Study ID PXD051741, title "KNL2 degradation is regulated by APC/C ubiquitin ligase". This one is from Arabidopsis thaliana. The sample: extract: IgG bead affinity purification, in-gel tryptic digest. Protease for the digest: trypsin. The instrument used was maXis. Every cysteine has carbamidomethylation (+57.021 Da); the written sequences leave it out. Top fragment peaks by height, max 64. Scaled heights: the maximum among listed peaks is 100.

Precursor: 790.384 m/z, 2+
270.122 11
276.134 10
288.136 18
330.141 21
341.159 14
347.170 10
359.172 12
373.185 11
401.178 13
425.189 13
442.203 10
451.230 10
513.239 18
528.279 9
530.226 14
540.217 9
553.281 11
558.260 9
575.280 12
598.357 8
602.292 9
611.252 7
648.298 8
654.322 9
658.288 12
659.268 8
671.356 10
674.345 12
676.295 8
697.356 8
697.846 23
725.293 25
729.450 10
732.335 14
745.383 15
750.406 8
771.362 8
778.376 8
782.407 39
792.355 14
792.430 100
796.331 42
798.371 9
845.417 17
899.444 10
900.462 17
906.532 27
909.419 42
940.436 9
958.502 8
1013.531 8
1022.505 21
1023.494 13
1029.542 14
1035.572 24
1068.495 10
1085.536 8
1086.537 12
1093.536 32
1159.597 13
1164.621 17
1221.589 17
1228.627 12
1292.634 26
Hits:
#1 WTAQALLANADMM(+15.99)K 0.60
#2 WTAQALLANADM(+15.99)MK 0.40
The site of the modification is ambiguous.
Matched peaks, assuming the first:
y8 909.419
y7 796.331
y10 1093.536
y12 1292.634
y6 725.293
y9 1022.505
b2 288.136
y8-CH4SO 845.417
y11 1221.589
y10-CH4SO 1029.542
b3-H2O 341.159
y7-CH4SO 732.335
y3 425.189
b3 359.172
b2-H2O 270.122
b6 671.356
y4 540.217
b6-NH3 654.322
y11-H2O++ 602.292
b5 558.260
y9-CH4SO 958.502
y13++ 697.356
y5 611.252